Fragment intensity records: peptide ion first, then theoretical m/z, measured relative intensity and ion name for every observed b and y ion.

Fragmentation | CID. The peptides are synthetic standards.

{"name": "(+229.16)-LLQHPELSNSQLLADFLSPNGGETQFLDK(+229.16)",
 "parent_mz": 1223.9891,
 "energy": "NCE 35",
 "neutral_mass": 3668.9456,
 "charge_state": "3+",
 "mz": [376.276,456.338,474.279,491.303,530.821,574.337,584.397,604.387,631.359,674.875,717.875,721.456,738.904,751.455,761.391,795.446,817.933,851.988,879.514,887.507,891.467,945.020,947.551,948.981,980.561,1018.554,1041.041,1060.635,1075.096,1109.604,1118.612,1147.667,1161.613,1166.625,1167.139,1205.129,1252.671,1261.710,1262.150,1281.182,1337.690,1345.703,1348.742,1362.208,1396.227,1426.729,1434.743,1460.256,1475.256,1521.775,1533.790,1543.785,1589.885,1590.332,1634.859,1647.846,1702.969,1774.006,1781.927,1889.033,1896.954],
 "intensity": [0.090,0.050,0.050,0.060,0.010,0.010,0.070,0.090,0.030,0.030,0.220,0.260,0.120,0.120,0.180,0.320,0.030,0.440,0.080,0.210,0.040,1.000,0.050,0.040,0.120,0.800,0.030,0.190,0.870,0.990,0.820,0.050,0.030,0.100,0.100,0.110,0.040,0.060,0.020,0.040,0.080,0.120,0.040,0.010,0.050,0.020,0.900,0.090,0.140,0.680,0.090,0.010,0.090,0.140,0.110,0.230,0.080,0.030,0.080,0.040,0.060],
 "annotation": ["y1","b2","b6^2+","y2","b7^2+","b8^2+","b3","y3","b9^2+","b10^2+","y11^2+","b4","b11^2+","y4","y12^2+","b12^2+","y13^2+","b13^2+","y5","b14^2+","y14^2+","b15^2+","b6","y15^2+","y6","b16^2+","y17^2+","b7","b17^2+","y7","b18^2+","b8","y19^2+","y8","b19^2+","y20^2+","b21^2+","b9","y21^2+","b22^2+","y10","b23^2+","b10","y23^2+","b24^2+","y24^2+","y11","b25^2+","y25^2+","y12","b26^2+","y26^2+","b12","b27^2+","y13","b28^2+","b13","b14","y14","b15","y15"]}

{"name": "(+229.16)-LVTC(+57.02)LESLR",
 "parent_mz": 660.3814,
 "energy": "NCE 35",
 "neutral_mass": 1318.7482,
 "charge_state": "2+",
 "mz": [288.203,343.254,375.235,442.323,489.258,504.278,543.370,617.362,703.401,777.392,816.485,878.440,945.528,977.508,1032.560,1145.644],
 "intensity": [0.020,0.590,0.530,0.400,0.040,0.080,0.140,0.330,0.360,0.180,0.310,0.760,0.970,1.000,0.380,0.180],
 "annotation": ["y2","b1","y3","b2","y8^2+","y4","b3","y5","b4","y6","b5","y7","b6","y8","b7","b8"]}

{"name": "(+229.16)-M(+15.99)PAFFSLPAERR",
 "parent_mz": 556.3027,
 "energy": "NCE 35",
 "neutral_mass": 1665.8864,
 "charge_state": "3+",
 "mz": [166.114,175.119,230.635,314.680,331.220,371.222,377.206,414.738,460.263,474.258,531.300,545.295,561.806,628.353,645.851,692.364,741.437,746.895,828.469,839.432,926.464,975.537,1039.548,1336.681],
 "intensity": [0.375,0.156,0.125,0.906,0.156,0.187,0.219,0.125,0.031,0.062,0.094,0.344,0.250,1.000,0.531,0.281,0.031,0.656,0.031,0.062,0.187,0.156,0.125,0.344],
 "annotation": ["y2^2+","y1","y3^2+","y5^2+","y2","y6^2+","b1","y7^2+","y3","b2","y4","b3","y9^2+","y5","y11^2+","b4","y6","b11^2+","y7","b5","b6","y8","b7","b10"]}

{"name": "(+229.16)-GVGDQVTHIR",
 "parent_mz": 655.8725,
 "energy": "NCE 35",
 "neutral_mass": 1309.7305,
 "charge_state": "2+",
 "mz": [287.192,288.203,313.193,377.222,386.260,425.262,434.735,443.282,512.275,512.780,526.310,558.308,568.817,625.378,686.367,753.437,785.435,868.464,886.483,925.485,1023.542,1024.553,1136.626],
 "intensity": [0.080,0.030,0.010,0.030,0.100,0.050,0.060,0.080,0.200,0.070,0.090,1.000,0.100,0.260,0.100,0.950,0.110,0.130,0.150,0.190,0.120,0.090,0.270],
 "annotation": ["b1","y2","y5^2+","y6^2+","b2","y3","y7^2+","b3","b8^2+","y9^2+","y4","b4","b9^2+","y5","b5","y6","b6","y7","b7","y8","b8","y9","b9"]}

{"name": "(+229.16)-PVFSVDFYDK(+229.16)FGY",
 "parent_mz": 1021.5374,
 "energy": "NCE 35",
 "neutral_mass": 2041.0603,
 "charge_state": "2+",
 "mz": [426.291,511.263,573.360,584.797,642.311,660.392,735.361,743.429,759.460,808.895,828.956,858.456,874.487,902.490,931.000,1168.588,1184.619,1283.615,1299.646,1382.683,1469.715,1616.783,1715.852],
 "intensity": [0.150,0.010,0.140,0.020,0.050,0.230,0.010,1.000,0.110,0.020,0.210,0.180,0.940,0.310,0.290,0.600,0.110,0.220,0.730,0.100,0.160,0.180,0.020],
 "annotation": ["b2","y6^2+","b3","y7^2+","y8^2+","b4","y10^2+","y4","b5","y11^2+","b10^2+","y5","b6","b11^2+","b12^2+","y7","b8","y8","b9","y9","y10","y11","y12"]}

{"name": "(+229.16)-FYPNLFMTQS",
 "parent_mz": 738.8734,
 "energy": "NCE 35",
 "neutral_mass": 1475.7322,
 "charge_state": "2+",
 "mz": [234.108,335.156,377.239,466.197,540.302,613.265,637.355,726.349,751.398,864.482,937.445,1011.550,1100.508,1142.591,1243.638],
 "intensity": [0.082,0.233,0.068,0.247,0.342,0.671,0.014,0.041,0.110,0.849,0.260,0.987,0.041,1.000,0.425],
 "annotation": ["y2","y3","b1","y4","b2","y5","b3","y6","b4","b5","y8","b6","y9","b7","b8"]}